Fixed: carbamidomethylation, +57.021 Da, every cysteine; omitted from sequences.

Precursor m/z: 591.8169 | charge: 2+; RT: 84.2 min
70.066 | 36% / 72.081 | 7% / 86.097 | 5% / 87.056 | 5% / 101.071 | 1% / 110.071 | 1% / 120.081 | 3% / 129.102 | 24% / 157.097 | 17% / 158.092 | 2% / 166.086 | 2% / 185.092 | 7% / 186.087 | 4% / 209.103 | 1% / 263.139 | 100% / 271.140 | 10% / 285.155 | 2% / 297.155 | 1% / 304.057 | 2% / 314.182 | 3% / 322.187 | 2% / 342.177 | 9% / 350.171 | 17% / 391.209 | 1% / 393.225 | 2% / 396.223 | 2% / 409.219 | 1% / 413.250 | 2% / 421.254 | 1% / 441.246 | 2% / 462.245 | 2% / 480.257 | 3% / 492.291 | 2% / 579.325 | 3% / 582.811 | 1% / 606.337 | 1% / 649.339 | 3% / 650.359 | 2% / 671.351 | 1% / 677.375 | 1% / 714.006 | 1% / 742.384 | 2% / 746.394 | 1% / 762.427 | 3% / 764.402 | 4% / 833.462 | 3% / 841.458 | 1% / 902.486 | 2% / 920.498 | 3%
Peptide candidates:
- GVNAVAHLASPF, probability 99%
Mods: none
Theoretical neutral mass: 1181.6193 Da
Precursor error: -0.1 ppm
Share of listed intensity explained: 91%
Bonds covered: 10 of 11
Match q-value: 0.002
Organism: Cryptococcus neoformans
Observed mass: 1181.619 Da
Annotation: 263.139 y2 | 70.066 Imm-P | 129.102 a2 | 350.171 y3 | 157.097 b2 | 271.140 b3 | 342.177 b4 | 72.081 Imm-V | 185.092 internal SP | 86.097 Imm-L/I | 87.056 Imm-N | 186.087 internal NA | 833.462 b9 | 762.427 b8 | 314.182 a4 | 649.339 b7 | 920.498 b10 | 120.081 Imm-F | 742.384 y7 | 285.155 internal VNA | 166.086 y1 | 322.187 internal AHL | 902.486 b10-H2O | 158.092 internal NA-CO | 413.250 a5 | 441.246 b5 | 393.225 internal AHLA | 671.351 y6 | 409.219 internal HLAS | 421.254 internal VAHL | 841.458 y8 | 582.811 prec-H2O++ | 209.103 internal AH | 110.071 Imm-H

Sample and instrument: Origin (species): Cryptococcus neoformans VNI. The study asks how combined iron and copper exposure changes the cytoplasmic proteome of two clinical isolates of Cryptococcus neoformans var. grubii VNI with high and low pathogenicity. Each isolate was grown in minimal medium with or without 50 µM iron plus 500 µM copper, in four biological replicates, and the conditions were compared by label-free quantitative proteomics. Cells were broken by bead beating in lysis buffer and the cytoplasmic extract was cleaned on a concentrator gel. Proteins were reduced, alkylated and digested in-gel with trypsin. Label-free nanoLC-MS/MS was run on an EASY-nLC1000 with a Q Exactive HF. The protease used was trypsin. Run on Q Exactive HF.